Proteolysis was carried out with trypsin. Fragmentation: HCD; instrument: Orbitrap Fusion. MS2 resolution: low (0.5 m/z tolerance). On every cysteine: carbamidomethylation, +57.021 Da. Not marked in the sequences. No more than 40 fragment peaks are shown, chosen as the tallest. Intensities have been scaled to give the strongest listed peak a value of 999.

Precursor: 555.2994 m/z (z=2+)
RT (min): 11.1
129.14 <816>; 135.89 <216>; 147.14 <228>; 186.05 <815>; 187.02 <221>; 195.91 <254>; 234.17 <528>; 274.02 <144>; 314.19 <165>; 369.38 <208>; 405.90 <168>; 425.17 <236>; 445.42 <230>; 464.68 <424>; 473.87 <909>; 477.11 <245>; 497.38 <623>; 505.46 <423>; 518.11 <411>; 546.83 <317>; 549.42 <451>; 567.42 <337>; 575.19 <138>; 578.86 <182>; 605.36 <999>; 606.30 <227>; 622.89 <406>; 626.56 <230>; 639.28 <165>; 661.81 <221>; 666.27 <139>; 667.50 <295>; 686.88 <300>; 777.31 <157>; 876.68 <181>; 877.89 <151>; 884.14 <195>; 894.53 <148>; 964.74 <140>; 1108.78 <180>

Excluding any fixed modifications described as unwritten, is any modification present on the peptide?
None to report.

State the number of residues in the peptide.
11 residues long.

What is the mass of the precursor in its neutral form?
The neutral mass is 1108.584 Da, from (m/z − 1.00728) × 2.

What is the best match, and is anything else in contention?
YGGKVTGNVSK
Confidence in the match: 99%
Close rivals: none in contention

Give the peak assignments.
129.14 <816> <y1-H2O>; 135.89 <216> <?>; 147.14 <228> <y1>; 186.05 <815> <?>; 187.02 <221> <?>; 195.91 <254> <?>; 234.17 <528> <y2>; 274.02 <144> <?>; 314.19 <165> <?>; 369.38 <208> <?>; 405.90 <168> <?>; 425.17 <236> <?>; 445.42 <230> <y9++>; 464.68 <424> <?>; 473.87 <909> <y10++>; 477.11 <245> <?>; 497.38 <623> <?>; 505.46 <423> <?>; 518.11 <411> <?>; 546.83 <317> <?>; 549.42 <451> <?>; 567.42 <337> <?>; 575.19 <138> <?>; 578.86 <182> <?>; 605.36 <999> <y6>; 606.30 <227> <?>; 622.89 <406> <?>; 626.56 <230> <?>; 639.28 <165> <?>; 661.81 <221> <?>; 666.27 <139> <?>; 667.50 <295> <?>; 686.88 <300> <?>; 777.31 <157> <b8>; 876.68 <181> <?>; 877.89 <151> <?>; 884.14 <195> <?>; 894.53 <148> <?>; 964.74 <140> <?>; 1108.78 <180> <?>